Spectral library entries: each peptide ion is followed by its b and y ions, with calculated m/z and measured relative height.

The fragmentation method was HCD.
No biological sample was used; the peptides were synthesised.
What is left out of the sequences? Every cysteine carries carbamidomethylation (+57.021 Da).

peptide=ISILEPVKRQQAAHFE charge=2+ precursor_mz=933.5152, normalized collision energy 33
• 148.060:23 y1
• 201.123:376 b2
• 295.129:127 y2
• 314.207:405 b3
• 427.292:94 b4
• 432.188:399 y3
• 503.225:76 y4
• 556.334:33 b5
• 557.791:10 y9^2
• 574.262:59 y5
• 607.325:11 y10^2
• 655.852:426 y11^2
• 702.321:11 y6
• 717.925:22 b13^2
• 720.373:106 y12^2
• 776.915:121 y13^2
• 786.454:320 b14^2
• 830.379:18 y7
• 833.457:68 y14^2
• 859.989:129 b15^2
• 876.973:124 y15^2
• 986.480:113 y8
• 1036.651:23 b9
• 1114.575:99 y9
• 1213.644:54 y10
• 1310.696:999 y11
• 1363.806:66 b12
• 1434.843:191 b13
• 1439.739:239 y12
• 1552.823:129 y13
• 1571.902:18 b14
• 1665.907:20 y14

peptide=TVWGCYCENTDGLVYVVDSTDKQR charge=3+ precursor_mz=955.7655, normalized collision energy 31
• 175.119:532 y1
• 201.123:655 b2
• 303.178:147 y2
• 367.693:143 y6^2
• 387.203:120 b3
• 425.207:85 y7^2
• 431.272:486 y3
• 444.224:289 b4
• 474.741:206 y8^2
• 524.275:199 y9^2
• 546.299:100 y4
• 605.807:294 y10^2
• 647.347:112 y5
• 655.341:158 y11^2
• 734.379:803 y6
• 740.394:174 y13^2
• 848.431:152 y15^2
• 849.406:999 y7
• 905.453:148 y16^2
• 948.474:996 y8
• 969.974:328 y17^2
• 1047.543:704 y9
• 1049.989:336 y18^2
• 1131.521:224 y19^2
• 1210.606:999 y10
• 1240.047:263 y21^2
• 1309.675:354 y11
• 1333.087:161 y22^2
• 1479.780:273 y13

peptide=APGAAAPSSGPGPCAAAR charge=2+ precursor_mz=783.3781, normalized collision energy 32
• 169.097:38 b2
• 175.119:34 y1
• 226.119:175 b3
• 246.156:13 y2
• 297.156:240 b4
• 317.193:14 y3
• 368.193:270 b5
• 388.230:13 y4
• 439.230:186 b6
• 564.267:146 y12^2
• 599.785:63 y13^2
• 645.314:24 y6
• 747.860:64 y17^2
• 767.368:17 b10
• 799.388:96 y8
• 856.409:93 y9
• 943.441:65 y10
• 1030.474:82 y11
• 1127.526:999 y12
• 1198.563:205 y13
• 1269.600:131 y14
• 1340.638:24 y15
• 1397.659:77 y16

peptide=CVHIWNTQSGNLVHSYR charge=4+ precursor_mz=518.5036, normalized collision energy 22
• 260.106:9 b2
• 281.640:9 y4^2
• 331.174:10 y5^2
• 344.846:10 y9^3
• 348.668:48 b5^2
• 387.532:25 y10^3
• 387.716:7 y6^2
• 397.165:51 b3
• 405.689:87 b6^2
• 421.214:98 y11^3
• 425.214:36 y3
• 444.738:23 y7^2
• 456.213:192 b7^2
• 459.229:6 y12^3
• 473.249:145 y8^2
• 510.249:255 b4
• 516.765:999 y9^2
• 520.243:61 b8^2
• 521.255:7 y13^3
• 562.273:102 y4
• 563.759:35 b9^2
• 580.794:242 y10^2
• 604.636:8 y15^3
• 631.318:126 y11^2
• 661.342:39 y5
• 688.339:47 y12^2
• 696.329:62 b5
• 810.372:145 b6
• 911.419:54 b7

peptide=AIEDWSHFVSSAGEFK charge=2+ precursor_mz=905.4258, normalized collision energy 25
• 147.113:121 y1
• 294.181:503 y2
• 429.198:257 b4
• 480.245:100 y4
• 554.775:129 y10^2
• 638.314:139 y6
• 691.330:147 y12^2
• 725.346:559 y7
• 748.844:377 y13^2
• 813.365:999 y14^2
• 824.415:305 y8
• 839.368:282 b7
• 869.907:106 y15^2
• 971.483:575 y9
• 986.437:117 b8
• 1085.505:281 b9
• 1108.542:488 y10
• 1172.537:110 b10
• 1195.574:590 y11
• 1516.670:450 b14
• 1625.723:129 y14

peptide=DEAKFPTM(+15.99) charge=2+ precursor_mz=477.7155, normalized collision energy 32
• 166.053:991 y1
• 245.077:733 b2
• 267.101:211 y2
• 316.114:83 b3
• 364.154:999 y3
• 444.209:75 b4
• 511.222:379 y4
• 591.277:293 b5
• 639.317:244 y5
• 688.330:40 b6
• 710.354:637 y6
• 789.378:63 b7

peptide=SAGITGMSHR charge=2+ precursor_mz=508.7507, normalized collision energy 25
• 159.076:105 b2
• 175.119:41 y1
• 216.098:249 b3
• 294.140:4 y5^2
• 312.178:25 y2
• 329.182:141 b4
• 344.663:96 y6^2
• 399.210:70 y3
• 401.205:59 y7^2
• 429.716:389 y8^2
• 465.235:89 y9^2
• 487.251:11 b6
• 530.250:52 y4
• 587.272:353 y5
• 618.292:7 b7
• 688.320:999 y6
• 705.324:4 b8
• 801.404:44 y7
• 842.383:12 b9
• 858.425:226 y8
• 929.462:4 y9

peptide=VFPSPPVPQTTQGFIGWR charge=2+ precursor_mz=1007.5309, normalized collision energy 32
• 175.119:21 y1
• 247.144:39 b2
• 344.197:13 b3
• 418.220:25 y3
• 531.304:5 y4
• 625.334:15 b6
• 645.833:92 y11^2
• 695.367:14 y12^2
• 724.403:17 b7
• 735.394:19 y6
• 743.894:7 y13^2
• 792.420:999 y14^2
• 835.936:6 y15^2
• 863.452:6 y7
• 884.462:38 y16^2
• 957.997:19 y17^2
• 964.500:20 y8
• 1065.548:36 y9
• 1193.606:13 y10
• 1290.659:449 y11
• 1389.727:31 y12
• 1486.780:99 y13
• 1583.833:106 y14
• 1670.865:29 y15
• 1767.918:28 y16

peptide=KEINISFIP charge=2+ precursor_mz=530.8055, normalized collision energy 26
• 116.071:999 y1
• 229.155:68 y2
• 598.356:76 b5
• 685.388:65 b6
• 832.456:694 b7
• 945.540:949 b8

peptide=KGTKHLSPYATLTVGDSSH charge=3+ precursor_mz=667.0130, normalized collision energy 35
• 156.077:999 y1
• 186.124:12 b2
• 243.109:242 y2
• 330.141:216 y3
• 376.724:71 b7^2
• 415.266:61 b4
• 425.251:36 b8^2
• 445.168:81 y4
• 502.189:519 y5
• 506.782:89 b9^2
• 542.301:130 b10^2
• 552.325:28 b5
• 592.825:131 b11^2
• 601.258:274 y6
• 649.367:38 b12^2
• 665.409:106 b6
• 699.891:26 b13^2
• 702.305:443 y7
• 752.441:178 b7
• 815.389:135 y8
• 916.437:110 y9
• 987.474:66 y10
• 1012.557:39 b9
• 1083.595:68 b10
• 1150.537:20 y11
• 1184.642:25 b11

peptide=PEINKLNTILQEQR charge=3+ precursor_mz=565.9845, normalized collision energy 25
• 175.119:38 y1
• 227.103:358 b2
• 303.178:193 y2
• 337.185:139 y5^2
• 340.187:74 b3
• 432.220:150 y3
• 454.230:56 b4
• 455.753:202 b8^2
• 501.272:42 y8^2
• 512.295:258 b9^2
• 568.837:114 b10^2
• 582.325:72 b5
• 621.862:46 y10^2
• 632.867:41 b11^2
• 673.363:999 y5
• 678.883:188 y11^2
• 695.409:47 b6
• 735.425:779 y12^2
• 786.447:147 y6
• 799.947:438 y13^2
• 809.452:36 b7
• 887.495:100 y7
• 910.499:65 b8
• 1001.537:121 y8
• 1023.583:87 b9

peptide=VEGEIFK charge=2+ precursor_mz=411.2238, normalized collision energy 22
• 147.113:29 y1
• 229.118:331 b2
• 286.140:10 b3
• 294.181:75 y2
• 361.690:4 y6^2
• 407.265:39 y3
• 415.182:10 b4
• 528.266:7 b5
• 536.308:12 y4
• 593.329:999 y5
• 675.335:2 b6
• 722.372:680 y6

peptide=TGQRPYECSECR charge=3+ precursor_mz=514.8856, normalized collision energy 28
• 159.076:247 b2
• 175.119:55 y1
• 222.122:35 b4^2
• 270.648:59 b5^2
• 287.135:30 b3
• 335.150:141 y2
• 352.180:94 b6^2
• 356.131:179 y5^2
• 416.701:299 b7^2
• 443.236:118 b4
• 464.192:189 y3
• 496.716:126 b8^2
• 550.710:32 y8^2
• 551.224:642 y4
• 628.761:315 y9^2
• 684.769:107 b11^2
• 692.790:790 y10^2
• 703.352:145 b6
• 711.255:476 y5
• 721.301:999 y11^2
• 832.395:225 b7
• 840.297:125 y6
• 992.425:43 b8
• 1003.361:28 y7

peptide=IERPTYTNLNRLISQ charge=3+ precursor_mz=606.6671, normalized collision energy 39
• 147.076:849 y1
• 234.108:975 y2
• 243.134:142 b2
• 299.171:29 b5^2
• 347.193:20 y3
• 380.703:18 b6^2
• 399.235:450 b3
• 431.227:44 b7^2
• 488.248:34 b8^2
• 496.288:9 b4
• 544.790:41 b9^2
• 597.336:251 b5
• 616.378:94 y5
• 679.862:999 b11^2
• 730.421:383 y6
• 736.404:232 b12^2
• 760.399:203 b6
• 788.434:19 y13^2
• 792.946:84 b13^2
• 836.462:39 b14^2
• 843.505:157 y7
• 852.955:19 y14^2
• 861.446:99 b7
• 957.548:134 y8
• 975.489:233 b8
• 1058.595:29 y9
• 1088.573:43 b9
• 1202.616:56 b10
• 1221.659:14 y10
• 1419.759:7 y12